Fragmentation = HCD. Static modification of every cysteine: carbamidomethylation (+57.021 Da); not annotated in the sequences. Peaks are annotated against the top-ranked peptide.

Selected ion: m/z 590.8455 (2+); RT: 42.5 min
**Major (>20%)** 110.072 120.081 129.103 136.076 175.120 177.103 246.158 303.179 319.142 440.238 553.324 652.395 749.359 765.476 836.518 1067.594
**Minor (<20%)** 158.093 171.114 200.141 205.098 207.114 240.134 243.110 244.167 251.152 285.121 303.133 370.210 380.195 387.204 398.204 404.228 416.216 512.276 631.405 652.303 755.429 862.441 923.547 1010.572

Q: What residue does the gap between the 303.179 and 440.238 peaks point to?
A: Observed 137.059, residue mass 137.059, matched to histidine (H).

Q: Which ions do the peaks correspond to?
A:
175.120	y1 +R
303.179	y2 +Q
440.238	y3 +H
553.324	y4 +I
652.395	y5 +V
765.476	y6 +L
836.518	y7 +A
923.547	y8 +S
1010.572	y9 +S
1067.594	y10 +G
171.114	b2 +IG
416.216	b5 +SSA
158.093	y1-17
240.134	b3-18
398.204	b5-18
251.152	internal-IH
303.133	internal-GSSA
110.072	imm H

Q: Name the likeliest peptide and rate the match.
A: IGSSALVIHQR (99%)

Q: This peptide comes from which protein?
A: Zinc finger protein with KRAB and SCAN domains 3 (ZKSCAN3, Q9BRR0), residues 352 to 362 (shared; other genes: 1).

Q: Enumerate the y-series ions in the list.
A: y1, y2, y3, y4, y5, y6, y7, y8, y9 and y10.

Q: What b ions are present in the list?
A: b2 and b5.